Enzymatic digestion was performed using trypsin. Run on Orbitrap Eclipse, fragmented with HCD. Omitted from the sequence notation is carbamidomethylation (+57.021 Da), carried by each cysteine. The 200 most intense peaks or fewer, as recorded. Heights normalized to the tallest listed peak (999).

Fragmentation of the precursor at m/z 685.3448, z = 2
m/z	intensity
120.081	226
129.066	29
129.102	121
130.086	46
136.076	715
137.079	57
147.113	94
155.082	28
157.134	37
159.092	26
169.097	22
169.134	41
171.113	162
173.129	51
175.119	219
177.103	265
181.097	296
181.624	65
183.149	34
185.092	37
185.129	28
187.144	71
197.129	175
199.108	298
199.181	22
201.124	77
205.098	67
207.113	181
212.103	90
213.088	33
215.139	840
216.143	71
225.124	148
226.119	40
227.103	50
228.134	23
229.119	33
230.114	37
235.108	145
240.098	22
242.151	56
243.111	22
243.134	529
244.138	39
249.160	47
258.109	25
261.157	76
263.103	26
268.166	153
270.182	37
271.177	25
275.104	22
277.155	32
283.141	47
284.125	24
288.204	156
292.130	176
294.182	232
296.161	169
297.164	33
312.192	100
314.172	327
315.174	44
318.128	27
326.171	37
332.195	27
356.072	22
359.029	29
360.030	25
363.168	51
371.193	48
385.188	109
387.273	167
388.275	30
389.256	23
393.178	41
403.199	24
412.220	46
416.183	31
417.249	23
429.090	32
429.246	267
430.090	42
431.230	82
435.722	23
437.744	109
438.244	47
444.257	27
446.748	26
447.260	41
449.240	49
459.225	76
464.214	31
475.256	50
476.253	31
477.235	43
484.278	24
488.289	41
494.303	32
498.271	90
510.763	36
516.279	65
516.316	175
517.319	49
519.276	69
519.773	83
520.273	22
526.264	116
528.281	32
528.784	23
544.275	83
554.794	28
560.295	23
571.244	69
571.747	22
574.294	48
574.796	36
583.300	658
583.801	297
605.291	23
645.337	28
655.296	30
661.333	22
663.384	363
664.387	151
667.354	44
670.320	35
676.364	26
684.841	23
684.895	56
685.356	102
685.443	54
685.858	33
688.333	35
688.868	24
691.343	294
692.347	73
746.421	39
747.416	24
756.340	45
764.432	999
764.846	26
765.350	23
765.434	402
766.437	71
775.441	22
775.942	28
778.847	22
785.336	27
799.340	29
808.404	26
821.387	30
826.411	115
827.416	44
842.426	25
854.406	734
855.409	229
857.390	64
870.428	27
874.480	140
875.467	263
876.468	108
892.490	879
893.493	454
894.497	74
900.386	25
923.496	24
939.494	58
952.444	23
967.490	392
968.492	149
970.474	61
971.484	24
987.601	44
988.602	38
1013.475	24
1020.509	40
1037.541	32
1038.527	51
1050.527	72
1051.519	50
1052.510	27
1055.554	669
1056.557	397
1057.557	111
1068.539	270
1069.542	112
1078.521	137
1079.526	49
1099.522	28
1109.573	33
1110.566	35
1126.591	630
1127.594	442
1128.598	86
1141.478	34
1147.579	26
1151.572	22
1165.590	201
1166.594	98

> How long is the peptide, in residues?
12 residues in total.

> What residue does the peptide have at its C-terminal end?
Lysine, written K.

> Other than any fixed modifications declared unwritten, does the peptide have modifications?
Yes; formylation on S8.

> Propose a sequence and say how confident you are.
GFPTIYFS[Formyl]PANK
Assignment confidence: 0.90

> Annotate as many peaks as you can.
854.406 -> y7 | 136.076 -> immonium Y | 583.300 -> y10 2+ | 967.490 -> y8 | 583.801 -> y10 2+ isotope | 691.343 -> y6 | 1068.539 -> y9 | 429.246 -> y4 | 177.103 -> a2 | 294.182 -> internal PTI-H2O | 855.409 -> y7 isotope | 120.081 -> immonium F | 1165.590 -> y10 | 968.492 -> y8 isotope | 129.102 -> y1-H2O | 526.264 -> y5-H2O | 826.411 -> b7 | 1069.542 -> y9 isotope | 385.188 -> b4-H2O | 312.192 -> internal PTI | 1166.594 -> y10 isotope | 147.113 -> y1 | 498.271 -> b5-H2O | 544.275 -> y5 | 261.157 -> y2 | 692.347 -> y6 isotope | 1050.527 -> y9-H2O | 205.098 -> b2 | 516.279 -> b5 | 137.079 -> immonium Y isotope | 475.256 -> internal PTIY | 574.294 -> y10-H2O 2+ | 283.141 -> internal PAN | 130.086 -> y1-NH3 | 412.220 -> y4-NH3 | 827.416 -> b7 isotope | 488.289 -> a5 | 574.796 -> y10-H2O 2+ isotope | 332.195 -> y3 | 1147.579 -> y10-H2O | 808.404 -> b7-H2O | 403.199 -> b4 | 284.125 -> internal S[Formyl]PA | 661.333 -> b6-H2O

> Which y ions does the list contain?
y1, y2, y3, y4, y5, y6, y7, y8, y9 and y10.

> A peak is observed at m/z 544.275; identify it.
The annotation at m/z 544.275 is y5, which stands for the last 5 residues (SPANK), charge 1+.

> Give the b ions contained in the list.
b2, b4, b5 and b7.